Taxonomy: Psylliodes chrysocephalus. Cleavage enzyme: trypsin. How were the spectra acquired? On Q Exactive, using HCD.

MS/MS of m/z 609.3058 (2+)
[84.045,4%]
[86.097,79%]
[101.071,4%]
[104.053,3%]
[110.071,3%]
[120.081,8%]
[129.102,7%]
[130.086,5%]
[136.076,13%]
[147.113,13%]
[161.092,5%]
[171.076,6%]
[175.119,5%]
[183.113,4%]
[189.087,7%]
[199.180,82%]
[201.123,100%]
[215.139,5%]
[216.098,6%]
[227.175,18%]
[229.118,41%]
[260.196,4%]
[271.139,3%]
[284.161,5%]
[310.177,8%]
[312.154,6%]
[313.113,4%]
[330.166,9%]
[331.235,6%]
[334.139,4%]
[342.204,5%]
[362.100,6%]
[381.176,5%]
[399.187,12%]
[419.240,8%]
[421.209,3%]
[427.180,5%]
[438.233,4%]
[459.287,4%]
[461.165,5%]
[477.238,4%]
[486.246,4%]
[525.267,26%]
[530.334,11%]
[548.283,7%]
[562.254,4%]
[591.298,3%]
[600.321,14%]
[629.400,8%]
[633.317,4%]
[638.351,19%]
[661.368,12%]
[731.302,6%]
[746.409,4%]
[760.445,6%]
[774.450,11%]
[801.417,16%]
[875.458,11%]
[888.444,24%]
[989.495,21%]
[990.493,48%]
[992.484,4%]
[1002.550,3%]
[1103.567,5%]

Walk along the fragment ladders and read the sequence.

The precursor ion at m/z 609.3058 carries charge 2+, so its neutral mass is 1216.597 Da.

The y ladder begins at 19.018 (water plus a proton) and is read from the C-terminus:
y1 147.113: +128.095 = K
y2 310.177: +163.064 = Y
y3 438.233: +128.056 = Q
y4 525.267: +87.034 = S
y5 638.351: +113.084 = L/I
y6 801.417: +163.066 = Y
y7 888.444: +87.027 = S
y8 989.495: +101.051 = T
Last y ion to MH+: 228.11 = a gap that could be D + L/I, or E + V, or M + P

Reading from the N-terminal end, the b series starts at a proton (1.007):
b2 229.118: +228.111 = a gap that could be D + L/I, or E + V, or M + P
b3 330.166: +101.048 = T

From these steps alone: [228.111 Da]TSYLSQYK. L stands for leucine or isoleucine, which have the same mass.

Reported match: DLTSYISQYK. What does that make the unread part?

Gap 228.111 -> DL (228.111)
The whole peptide comes to 1216.598 Da, against 1216.597 measured.

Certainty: 0.99
Fragment annotation: {"Imm-Q-NH3": 84.045, "Imm-L/I": 86.097, "Imm-Q": 101.071, "y1-H2O": 129.102, "y1-NH3": 130.086, "Imm-Y": 136.076, "y1": 147.113, "internal-TS-CO": 161.092, "internal-TS-H2O": 171.076, "internal-TS": 189.087, "a2": 201.123, "internal-LT": 215.139, "internal-SQ": 216.098, "b2": 229.118, "y2": 310.177, "b3-H2O": 312.154, "b3": 330.166, "b4-H2O": 399.187, "y3-NH3": 421.209, "y3": 438.233, "y8-H2O++": 486.246, "y4": 525.267, "b5-H2O": 562.254, "y5": 638.351, "y6": 801.417, "y7": 888.444, "y8": 989.495}
Probable co-eluting peptide: LIDDMVAQAIK (2+, m/z 608.83): b2 227.175, y2 260.196, y3 331.235, b3 342.204, y6 629.400, y9 990.493